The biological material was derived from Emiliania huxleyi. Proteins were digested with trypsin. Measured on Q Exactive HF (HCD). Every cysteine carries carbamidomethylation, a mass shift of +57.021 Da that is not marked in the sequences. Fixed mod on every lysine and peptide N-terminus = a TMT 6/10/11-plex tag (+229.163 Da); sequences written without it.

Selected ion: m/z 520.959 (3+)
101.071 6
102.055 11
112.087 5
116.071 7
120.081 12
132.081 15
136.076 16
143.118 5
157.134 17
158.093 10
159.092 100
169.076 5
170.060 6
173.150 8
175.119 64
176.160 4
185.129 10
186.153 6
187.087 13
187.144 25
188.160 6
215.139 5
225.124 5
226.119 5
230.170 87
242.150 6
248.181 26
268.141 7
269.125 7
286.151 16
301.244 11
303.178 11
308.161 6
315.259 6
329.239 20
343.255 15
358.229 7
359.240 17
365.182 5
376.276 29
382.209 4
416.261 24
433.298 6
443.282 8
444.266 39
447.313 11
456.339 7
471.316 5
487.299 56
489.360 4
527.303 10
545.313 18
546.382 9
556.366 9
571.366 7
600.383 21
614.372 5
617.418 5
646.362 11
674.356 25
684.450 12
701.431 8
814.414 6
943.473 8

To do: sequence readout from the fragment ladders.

The precursor, m/z 520.959 with charge state 3+, has neutral mass 1559.855 Da.

The y ladder begins at 19.018 (water plus a proton) and is read from the C-terminus:
y1 175.119: +156.101 = R
y2 303.178: +128.059 = Q
y3 416.261: +113.083 = L/I
y4 487.299: +71.038 = A
y5 600.383: +113.084 = L/I
y6 701.431: +101.048 = T
Mass difference, last y ion to MH+: 859.43 = residues not identified by this step

b ladder as read from the N-terminus, with a proton (1.007) as the base:
b1 329.239: +328.232 = V with the terminal +229.16
b2 444.266: +115.027 = D
b3 545.313: +101.047 = T
b4 674.356: +129.043 = E

The complement of y 701.431 lies 186.08 from b 674.356: W

The peptide assignment is VDTEWTIALQR, for which the calculated mass is 1559.851 Da. Note that the steps do not separate L from I.

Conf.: 0.99
Interpreted peaks:
175.119 → y1
303.178 → y2
416.261 → y3
487.299 → y4
600.383 → y5
701.431 → y6
329.239 → b1
444.266 → b2
545.313 → b3
674.356 → b4
158.093 → y1-NH3
286.151 → y2-NH3
527.303 → b3-H2O
943.473 → b6-H2O
301.244 → a1
646.362 → a4
157.134 → int. IA-CO
185.129 → int. IA
187.144 → int. TI-CO
215.139 → int. TI
242.150 → int. LQ
101.071 → imm. Q
102.055 → imm. E
112.087 → imm. R-NH3
159.092 → imm. W
230.170 → cleaved tag